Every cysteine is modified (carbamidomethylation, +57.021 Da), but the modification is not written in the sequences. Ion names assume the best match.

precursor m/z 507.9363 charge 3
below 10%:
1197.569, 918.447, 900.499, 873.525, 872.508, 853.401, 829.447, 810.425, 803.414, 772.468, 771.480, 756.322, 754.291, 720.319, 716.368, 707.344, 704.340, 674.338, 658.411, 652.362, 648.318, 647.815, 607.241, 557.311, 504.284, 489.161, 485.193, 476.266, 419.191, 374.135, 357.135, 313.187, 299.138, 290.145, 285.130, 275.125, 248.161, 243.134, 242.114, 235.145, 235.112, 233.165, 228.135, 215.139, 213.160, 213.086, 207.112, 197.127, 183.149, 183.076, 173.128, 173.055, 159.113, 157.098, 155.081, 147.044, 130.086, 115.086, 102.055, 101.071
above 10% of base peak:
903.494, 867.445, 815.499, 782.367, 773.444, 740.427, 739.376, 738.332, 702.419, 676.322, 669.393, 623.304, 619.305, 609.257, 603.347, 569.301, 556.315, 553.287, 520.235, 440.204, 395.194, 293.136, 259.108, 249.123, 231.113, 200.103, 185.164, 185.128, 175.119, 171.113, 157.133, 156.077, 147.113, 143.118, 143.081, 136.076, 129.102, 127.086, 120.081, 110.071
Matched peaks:
102.06  E immonium
136.08  Y immonium
175.12  y1
290.15  y2
313.19  internal AGLA
419.19  y3
520.24  y4
556.32  b6
619.31  y5
652.36  b7-NH3
669.39  b7
674.34  b13++
740.43  b8
782.37  y6
853.40  y7
903.49  b9
Proposed peptide: KAIDAGLAYVTEDR
ID confidence: 99%
Modified residues: none
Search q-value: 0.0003
Precursor neutral mass: 1520.787 Da
Probable co-eluting peptide: AVGPSDQGASVLFHH (3+, m/z 507.92): y1 156.08, b2 171.11, b3 228.14, y2 293.14, y3 440.20, y4 553.29, y7 810.43, y8 867.45, y11 1197.57

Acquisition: Cleavage enzyme: trypsin. Instrument and fragmentation method: Orbitrap Exploris 480, HCD.